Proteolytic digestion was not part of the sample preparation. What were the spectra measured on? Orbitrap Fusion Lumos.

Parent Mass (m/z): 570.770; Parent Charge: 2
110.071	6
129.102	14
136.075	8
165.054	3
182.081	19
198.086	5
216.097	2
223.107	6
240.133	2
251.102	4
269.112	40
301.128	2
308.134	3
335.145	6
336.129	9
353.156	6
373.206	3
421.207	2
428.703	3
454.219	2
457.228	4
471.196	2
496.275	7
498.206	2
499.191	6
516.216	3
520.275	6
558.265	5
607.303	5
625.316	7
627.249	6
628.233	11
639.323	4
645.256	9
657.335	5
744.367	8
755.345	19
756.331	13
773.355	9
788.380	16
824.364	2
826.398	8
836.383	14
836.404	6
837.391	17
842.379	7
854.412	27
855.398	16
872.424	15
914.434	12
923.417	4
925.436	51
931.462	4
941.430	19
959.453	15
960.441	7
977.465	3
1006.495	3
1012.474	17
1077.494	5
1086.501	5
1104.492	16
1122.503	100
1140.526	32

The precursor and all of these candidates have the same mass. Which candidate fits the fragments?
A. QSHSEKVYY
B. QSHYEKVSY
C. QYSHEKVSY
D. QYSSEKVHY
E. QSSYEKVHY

Which one? B, QSHYEKVSY. Series b and y, matched ions: 7 for A, 14 for B, 10 for C, 3 for D and 5 for E.

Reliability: firm, 99%
Labelled peaks: {"182.081": "y1", "269.112": "y2", "496.275": "y4", "625.316": "y5", "788.380": "y6", "925.436": "y7", "1012.474": "y8", "216.097": "b2", "353.156": "b3", "516.216": "b4", "645.256": "b5", "773.355": "b6", "872.424": "b7", "959.453": "b8", "251.102": "y2-H2O", "607.303": "y5-H2O", "454.219": "y7-H2O 2+", "198.086": "b2-H2O", "335.145": "b3-H2O", "336.129": "b3-NH3", "498.206": "b4-H2O", "499.191": "b4-NH3", "627.249": "b5-H2O", "628.233": "b5-NH3", "755.345": "b6-H2O", "756.331": "b6-NH3", "854.412": "b7-H2O", "855.398": "b7-NH3", "931.462": "a8", "1140.526": "p", "301.128": "HY internal", "421.207": "YEK internal", "520.275": "YEKV internal", "558.265": "HYEK internal", "110.071": "H immonium", "136.075": "Y immonium"}